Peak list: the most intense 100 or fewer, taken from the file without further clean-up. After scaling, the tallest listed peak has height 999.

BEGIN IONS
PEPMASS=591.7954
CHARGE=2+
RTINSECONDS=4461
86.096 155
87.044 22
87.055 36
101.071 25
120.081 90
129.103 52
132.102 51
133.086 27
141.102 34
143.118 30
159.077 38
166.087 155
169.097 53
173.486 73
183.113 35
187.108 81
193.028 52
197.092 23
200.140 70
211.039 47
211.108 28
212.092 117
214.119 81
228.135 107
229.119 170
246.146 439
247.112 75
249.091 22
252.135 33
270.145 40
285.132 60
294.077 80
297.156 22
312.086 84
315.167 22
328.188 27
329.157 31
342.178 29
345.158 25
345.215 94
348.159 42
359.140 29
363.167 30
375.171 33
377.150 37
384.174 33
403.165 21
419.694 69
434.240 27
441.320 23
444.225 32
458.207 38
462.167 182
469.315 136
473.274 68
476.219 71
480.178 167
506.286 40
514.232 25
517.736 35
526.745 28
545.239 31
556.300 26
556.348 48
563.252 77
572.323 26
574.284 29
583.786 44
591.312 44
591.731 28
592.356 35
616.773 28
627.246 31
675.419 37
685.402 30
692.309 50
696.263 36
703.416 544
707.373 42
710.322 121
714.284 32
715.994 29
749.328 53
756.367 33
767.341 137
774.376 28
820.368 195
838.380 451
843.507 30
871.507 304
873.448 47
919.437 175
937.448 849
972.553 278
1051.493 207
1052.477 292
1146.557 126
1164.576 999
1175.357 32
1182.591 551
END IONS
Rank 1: VM[+15.9949]TQSFGAVNL (0.99)
Mods: oxidation on M2
Elemental formula: C51H83N13O17S
Intensity explained: 47%
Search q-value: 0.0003
Species: Homo sapiens
Precursor neutral mass: 1181.576 Da
Order not fixed by the main ion series: V1-M2
Ion assignments: 86.096 immonium L/I | 87.055 immonium N | 101.071 immonium Q | 120.081 immonium F | 132.102 y1 | 183.113 b2-CH4SO | 228.135 y2-H2O | 229.119 y2-NH3 | 246.146 y2 | 247.112 b2 | 328.188 y3-NH3 | 342.178 internal GAVN | 345.158 internal QSF-H2O | 345.215 y3 | 348.159 b3 | 359.140 internal M[+15.9949]TQ-H2O | 363.167 internal QSF | 377.150 internal M[+15.9949]TQ | 458.207 b4-H2O | 473.274 y5 | 476.219 b4 | 545.239 b5-H2O | 563.252 b5 | 692.309 b6-H2O | 707.373 y7 | 710.322 b6 | 749.328 b7-H2O | 767.341 b7 | 774.376 b8-CH4SO | 820.368 b8-H2O | 838.380 b8 | 873.448 b9-CH4SO | 919.437 b9-H2O | 937.448 b9 | 1051.493 b10 | 1182.591 precursor

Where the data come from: Sample organism: Homo sapiens. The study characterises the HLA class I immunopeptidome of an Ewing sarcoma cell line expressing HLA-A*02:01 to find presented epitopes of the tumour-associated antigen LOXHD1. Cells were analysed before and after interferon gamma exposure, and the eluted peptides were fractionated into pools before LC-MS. Conditions of this sample: run type: fraction series; strain: SK-N-MC expressing HLA-A*02:01; material: cells; health: Ewing sarcoma; treatment: untreated; extract: HLA class I peptides (bb7.2 immunoprecipitation); fraction: 3. Note that the peptides were measured with no protease digestion. Run on Orbitrap Fusion.